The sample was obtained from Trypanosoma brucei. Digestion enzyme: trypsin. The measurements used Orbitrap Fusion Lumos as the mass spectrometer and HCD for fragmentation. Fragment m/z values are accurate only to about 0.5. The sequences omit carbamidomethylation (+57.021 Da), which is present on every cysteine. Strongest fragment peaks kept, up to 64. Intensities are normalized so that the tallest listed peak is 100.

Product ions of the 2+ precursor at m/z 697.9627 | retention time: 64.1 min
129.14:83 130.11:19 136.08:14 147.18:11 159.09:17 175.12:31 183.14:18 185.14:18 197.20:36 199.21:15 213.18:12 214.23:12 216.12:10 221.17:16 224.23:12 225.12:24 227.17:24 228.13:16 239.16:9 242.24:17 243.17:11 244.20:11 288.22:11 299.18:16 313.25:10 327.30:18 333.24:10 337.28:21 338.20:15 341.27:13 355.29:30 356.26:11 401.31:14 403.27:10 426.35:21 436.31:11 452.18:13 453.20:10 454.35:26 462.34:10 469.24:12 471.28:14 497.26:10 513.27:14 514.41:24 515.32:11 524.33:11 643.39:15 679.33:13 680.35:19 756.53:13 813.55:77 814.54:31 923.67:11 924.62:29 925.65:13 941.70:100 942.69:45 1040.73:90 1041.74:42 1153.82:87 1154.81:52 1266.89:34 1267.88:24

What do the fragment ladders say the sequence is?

The precursor m/z of 697.9627 at charge 2+ translates to a neutral mass of 1393.911 Da.

y series read C-terminus first; origin at water plus a proton (19.018):
y1 175.12: +156.10 = R
y2 288.22: +113.10 = L/I
y3 401.31: +113.09 = L/I
y4 514.41: +113.10 = L/I
y5 643.39: +128.98 = E
y6 756.53: +113.14 = L/I
y7 813.55: +57.02 = G
y8 941.70: +128.15 = K/Q
y9 1040.73: +99.03 = V
y10 1153.82: +113.09 = L/I
y11 1266.89: +113.07 = L/I
Subtract the last y ion from the whole peptide (MH+): 128.03 = K/Q

b series, reading in from the N-terminus, initial value a proton (1.007):
b2 242.24: +241.23 = a mass that would fit K/Q + L/I
b3 355.29: +113.05 = L/I
b4 454.35: +99.06 = V

We match the spectrum to KLLVQGLEIILR, calculated mass 1393.902 Da. Telling L from I or K from Q takes more than these masses.

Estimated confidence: firm
Peak labels: 175.12 = y1; 224.23 = b2-H2O; 225.12 = b2-NH3; 242.24 = b2; 288.22 = y2; 327.30 = a3; 337.28 = b3-H2O; 355.29 = b3; 401.31 = y3; 426.35 = a4; 436.31 = b4-H2O; 454.35 = b4; 471.28 = y8²⁺; 514.41 = y4; 515.32 = y4 13C; 643.39 = y5; 756.53 = y6; 813.55 = y7; 814.54 = y7 13C; 924.62 = y8-NH3; 925.65 = y8-NH3 13C; 941.70 = y8; 942.69 = y8 13C; 1040.73 = y9; 1041.74 = y9 13C; 1153.82 = y10; 1154.81 = y10 13C; 1266.89 = y11; 1267.88 = y11 13C